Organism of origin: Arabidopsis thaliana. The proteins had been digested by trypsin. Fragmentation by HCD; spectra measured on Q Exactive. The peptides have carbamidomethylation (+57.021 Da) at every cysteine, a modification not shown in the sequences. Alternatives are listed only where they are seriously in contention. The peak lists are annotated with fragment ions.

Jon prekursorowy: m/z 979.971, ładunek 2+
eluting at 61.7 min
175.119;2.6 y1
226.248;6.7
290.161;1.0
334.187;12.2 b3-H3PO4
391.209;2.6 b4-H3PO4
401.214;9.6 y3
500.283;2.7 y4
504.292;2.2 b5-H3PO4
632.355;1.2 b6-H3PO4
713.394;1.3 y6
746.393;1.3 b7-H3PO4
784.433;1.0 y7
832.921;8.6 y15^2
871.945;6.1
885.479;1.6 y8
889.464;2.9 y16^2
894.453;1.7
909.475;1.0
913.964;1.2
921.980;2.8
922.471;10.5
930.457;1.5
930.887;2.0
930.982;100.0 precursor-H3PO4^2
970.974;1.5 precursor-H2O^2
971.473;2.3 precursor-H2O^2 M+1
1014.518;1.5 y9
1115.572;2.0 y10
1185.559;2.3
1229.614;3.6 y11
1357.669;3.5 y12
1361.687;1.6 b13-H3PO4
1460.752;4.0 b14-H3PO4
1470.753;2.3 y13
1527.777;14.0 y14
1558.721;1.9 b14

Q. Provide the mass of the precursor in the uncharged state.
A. Taking the proton mass 1.00728 off the m/z and then multiplying by 2 gives 1957.927 Da.

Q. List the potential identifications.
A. T[Phospho]LHGLQNTETANVVPER
Match probability: 99%

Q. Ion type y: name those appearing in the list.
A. y1, y3, y4, y6, y7, y8, y9, y10, y11, y12, y13, y14, y15 and y16.

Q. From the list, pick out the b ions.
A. b14.